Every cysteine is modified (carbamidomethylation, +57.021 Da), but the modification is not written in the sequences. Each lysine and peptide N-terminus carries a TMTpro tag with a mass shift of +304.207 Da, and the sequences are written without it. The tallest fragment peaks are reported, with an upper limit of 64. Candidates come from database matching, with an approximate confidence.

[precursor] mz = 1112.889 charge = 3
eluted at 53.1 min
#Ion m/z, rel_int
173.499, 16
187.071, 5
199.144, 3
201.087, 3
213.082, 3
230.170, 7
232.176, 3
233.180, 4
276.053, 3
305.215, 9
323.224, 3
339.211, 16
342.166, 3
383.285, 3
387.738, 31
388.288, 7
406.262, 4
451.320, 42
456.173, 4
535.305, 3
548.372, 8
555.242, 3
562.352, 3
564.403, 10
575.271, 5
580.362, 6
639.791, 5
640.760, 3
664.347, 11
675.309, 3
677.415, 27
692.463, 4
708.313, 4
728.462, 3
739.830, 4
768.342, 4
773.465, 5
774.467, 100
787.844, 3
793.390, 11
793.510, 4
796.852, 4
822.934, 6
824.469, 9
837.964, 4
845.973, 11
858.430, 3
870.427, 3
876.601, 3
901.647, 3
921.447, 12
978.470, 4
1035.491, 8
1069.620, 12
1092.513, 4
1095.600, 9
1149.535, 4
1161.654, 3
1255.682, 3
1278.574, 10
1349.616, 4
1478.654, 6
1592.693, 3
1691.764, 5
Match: TEEEQGGGGEAEGGVVVEGTGESLPPEK
Confidence: 99%
Monoisotopic mass: 3335.6502 Da
Explained intensity: 64%
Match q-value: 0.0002
Species: Rattus norvegicus
Neutral mass: 3335.645 Da
Ion assignments: 451.320 y1; 580.362 y2; 677.415 y3; 339.211 y3^2; 774.467 y4; 387.738 y4^2; 406.262 b1; 535.305 b2; 664.347 b3; 793.390 b4; 921.447 b5; 978.470 b6; 1035.491 b7; 1092.513 b8; 1149.535 b9; 1278.574 b10; 1349.616 b11; 1478.654 b12; 1592.693 b14; 1691.764 b15; 562.352 y2-H2O; 187.071 internal GE; 199.144 internal VV; 201.087 internal EA; 305.215 intact tag

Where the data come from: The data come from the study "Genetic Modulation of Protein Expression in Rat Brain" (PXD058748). Sample organism: Rattus norvegicus. Conditions of this sample: material: whole brain. Protein digestion was performed with trypsin. Mass spectrometer: Orbitrap Fusion. Fragmentation method: HCD.